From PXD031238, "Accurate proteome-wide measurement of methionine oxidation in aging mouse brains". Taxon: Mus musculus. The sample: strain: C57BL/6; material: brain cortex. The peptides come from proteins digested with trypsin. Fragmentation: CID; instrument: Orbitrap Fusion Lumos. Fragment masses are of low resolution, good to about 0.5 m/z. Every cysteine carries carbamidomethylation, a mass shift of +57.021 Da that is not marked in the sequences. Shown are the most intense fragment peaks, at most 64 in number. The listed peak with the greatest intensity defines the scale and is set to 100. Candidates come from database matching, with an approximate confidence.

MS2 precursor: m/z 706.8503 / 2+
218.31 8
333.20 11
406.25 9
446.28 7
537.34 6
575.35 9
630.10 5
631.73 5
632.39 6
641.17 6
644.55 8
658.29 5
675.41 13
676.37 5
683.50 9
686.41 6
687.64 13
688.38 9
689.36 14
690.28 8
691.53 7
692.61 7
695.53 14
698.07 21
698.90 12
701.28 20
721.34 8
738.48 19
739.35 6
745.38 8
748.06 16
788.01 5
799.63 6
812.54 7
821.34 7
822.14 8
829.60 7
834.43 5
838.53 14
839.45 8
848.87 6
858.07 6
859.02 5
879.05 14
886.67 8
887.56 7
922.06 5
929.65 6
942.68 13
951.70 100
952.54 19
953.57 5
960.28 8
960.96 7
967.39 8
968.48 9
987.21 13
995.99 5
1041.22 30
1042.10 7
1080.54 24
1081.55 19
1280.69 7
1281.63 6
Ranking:
1. LYPATEYEISLN - high, 99%
Mods: none
Elemental formula: C65H97N13O22
Share of listed intensity explained: 27%
Bond coverage: 6 of 11
Measured neutral mass: 1411.686 Da
Peptide ends: one end was not made by the enzyme
Order not fixed by the main ion series: L1-A4, T5-E6, S10-L11
Ions assigned:
218.31 8 n/a
333.20 11 y(3)
406.25 9 n/a
446.28 7 y(4)
537.34 6 n/a
575.35 9 y(5)
630.10 5 n/a
631.73 5 n/a
632.39 6 n/a
641.17 6 n/a
644.55 8 n/a
658.29 5 n/a
675.41 13 b(6)
676.37 5 b(6) iso1
683.50 9 n/a
686.41 6 n/a
687.64 13 n/a
688.38 9 n/a
689.36 14 n/a
690.28 8 n/a
691.53 7 n/a
692.61 7 n/a
695.53 14 n/a
698.07 21 precursor-H2O^2
698.90 12 n/a
701.28 20 n/a
721.34 8 y(6)-NH3
738.48 19 y(6)
739.35 6 y(6) iso1
745.38 8 n/a
748.06 16 n/a
788.01 5 n/a
799.63 6 n/a
812.54 7 n/a
821.34 7 n/a
822.14 8 n/a
829.60 7 n/a
834.43 5 n/a
838.53 14 b(7)
839.45 8 b(7) iso1
848.87 6 n/a
858.07 6 n/a
859.02 5 n/a
879.05 14 n/a
886.67 8 n/a
887.56 7 n/a
922.06 5 n/a
929.65 6 n/a
942.68 13 n/a
951.70 100 n/a
952.54 19 n/a
953.57 5 n/a
960.28 8 n/a
960.96 7 n/a
967.39 8 b(8)
968.48 9 y(8)
987.21 13 n/a
995.99 5 n/a
1041.22 30 n/a
1042.10 7 n/a
1080.54 24 b(9)
1081.55 19 b(9) iso1
1280.69 7 b(11)
1281.63 6 n/a